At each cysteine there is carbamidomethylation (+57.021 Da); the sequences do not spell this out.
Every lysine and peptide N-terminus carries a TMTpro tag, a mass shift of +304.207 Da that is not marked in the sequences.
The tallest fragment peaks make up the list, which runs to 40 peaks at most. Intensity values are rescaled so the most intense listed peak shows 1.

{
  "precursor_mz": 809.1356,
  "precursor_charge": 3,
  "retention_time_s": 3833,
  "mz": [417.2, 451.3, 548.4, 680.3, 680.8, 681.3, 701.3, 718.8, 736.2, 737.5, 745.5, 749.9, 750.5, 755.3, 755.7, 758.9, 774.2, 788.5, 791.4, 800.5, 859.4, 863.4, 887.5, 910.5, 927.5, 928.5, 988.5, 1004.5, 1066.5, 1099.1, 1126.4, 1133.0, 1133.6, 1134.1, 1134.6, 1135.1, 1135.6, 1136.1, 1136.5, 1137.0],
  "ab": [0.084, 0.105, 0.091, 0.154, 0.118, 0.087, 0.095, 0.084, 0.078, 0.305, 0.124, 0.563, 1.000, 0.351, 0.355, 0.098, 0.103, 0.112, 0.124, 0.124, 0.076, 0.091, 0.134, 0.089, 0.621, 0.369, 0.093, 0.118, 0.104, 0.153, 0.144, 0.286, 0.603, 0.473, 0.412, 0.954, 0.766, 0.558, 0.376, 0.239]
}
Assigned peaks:
451.3 → y(1)
701.3 → y(3)
927.5 → y(5)
680.3 → y(6) 2+
758.9 → y(8) 2+
887.5 → y(11) 2+
1004.5 → y(13) 2+
910.5 → b(6)
1066.5 → b(8)
749.9 → b(9) 2+
863.4 → b(11) 2+
988.5 → b(13) 2+
928.5 → y(5) M+1
Rank 1: NAYGISGVKPESYK
Certainty: almost certain
Formula: C92[13C]21H180N20[15N]6O31; Error: +0.6 ppm; Share of listed intensity explained: 24%; Bond coverage: 7 of 13; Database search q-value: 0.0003; From protein: UPF0182 protein KY5_5326 (KY5_5326, A0A291QFT9); Protein positions: 347-360; Protein's organism: Streptomyces formicae; Order taken from the database: A2-Y3, G4-S6, G7-V8, P10-E11, S12-Y13

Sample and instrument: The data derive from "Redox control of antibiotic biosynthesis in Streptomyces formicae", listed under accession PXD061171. Origin (species): Streptomyces formicae. Experimental condition: material: whole-cell biomass; medium: SFM agar; time: 5 days growth. The sample was digested using trypsin. Spectra were recorded on Orbitrap Eclipse using CID fragmentation. Fragment m/z values are accurate only to about 0.5.